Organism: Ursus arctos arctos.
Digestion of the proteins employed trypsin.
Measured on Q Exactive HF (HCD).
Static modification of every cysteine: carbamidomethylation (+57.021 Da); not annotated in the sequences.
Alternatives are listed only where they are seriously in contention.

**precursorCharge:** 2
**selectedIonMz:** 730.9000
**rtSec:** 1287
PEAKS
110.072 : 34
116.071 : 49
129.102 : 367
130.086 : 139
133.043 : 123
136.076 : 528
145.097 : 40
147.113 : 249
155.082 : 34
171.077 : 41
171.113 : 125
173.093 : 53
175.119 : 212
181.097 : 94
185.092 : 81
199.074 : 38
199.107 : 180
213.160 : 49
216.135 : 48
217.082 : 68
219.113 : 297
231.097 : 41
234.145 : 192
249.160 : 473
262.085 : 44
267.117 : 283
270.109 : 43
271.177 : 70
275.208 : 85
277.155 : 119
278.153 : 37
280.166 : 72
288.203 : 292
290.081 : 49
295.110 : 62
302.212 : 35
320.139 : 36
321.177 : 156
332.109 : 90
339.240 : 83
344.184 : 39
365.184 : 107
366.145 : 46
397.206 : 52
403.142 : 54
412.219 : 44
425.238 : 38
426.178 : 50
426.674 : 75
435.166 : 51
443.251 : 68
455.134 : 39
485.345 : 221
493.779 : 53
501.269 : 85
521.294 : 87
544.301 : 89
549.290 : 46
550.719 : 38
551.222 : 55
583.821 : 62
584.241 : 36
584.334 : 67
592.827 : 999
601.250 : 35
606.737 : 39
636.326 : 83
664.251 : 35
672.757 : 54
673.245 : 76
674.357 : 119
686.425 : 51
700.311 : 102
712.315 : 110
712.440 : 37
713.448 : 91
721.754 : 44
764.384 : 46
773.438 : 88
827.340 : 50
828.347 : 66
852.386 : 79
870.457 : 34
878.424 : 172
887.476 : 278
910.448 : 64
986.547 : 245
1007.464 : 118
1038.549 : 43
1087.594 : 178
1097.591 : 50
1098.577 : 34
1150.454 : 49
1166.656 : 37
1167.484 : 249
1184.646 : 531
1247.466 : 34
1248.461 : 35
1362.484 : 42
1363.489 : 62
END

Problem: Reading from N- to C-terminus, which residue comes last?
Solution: K = lysine.

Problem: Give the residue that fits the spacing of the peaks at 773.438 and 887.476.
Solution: Between the peaks lies a gap of 114.038, matching asparagine (N), for which the residue mass is 114.043.

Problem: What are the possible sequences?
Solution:
- IYPTVNCQPLKK (confident)

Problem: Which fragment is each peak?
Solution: 592.827 (y_10²⁺); 1184.646 (y_10); 136.076 (immonium Y); 249.160 (a_2); 129.102 (y_1-H2O); 887.476 (y_7); 147.113 (y_1); 986.547 (y_8); 485.345 (y_4); 199.107 (internal-PT); 1087.594 (y_9); 130.086 (y_1-NH3); 171.113 (internal-PT-CO); 133.043 (immonium C(cam)); 277.155 (b_2); 674.357 (y_11²⁺); 700.311 (internal-PTVNCQ); 181.097 (internal-PT-H2O); 544.301 (y_9²⁺); 773.438 (y_6); 275.208 (y_2); 339.240 (internal-PLK); 583.821 (y_10-H2O²⁺); 403.142 (internal-NCQ); 493.779 (y_8²⁺); 412.219 (internal-PTVN); 870.457 (y_7-NH3)

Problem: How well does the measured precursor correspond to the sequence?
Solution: Using the theoretical m/z of 730.9001, one obtains an error of -0.2 ppm.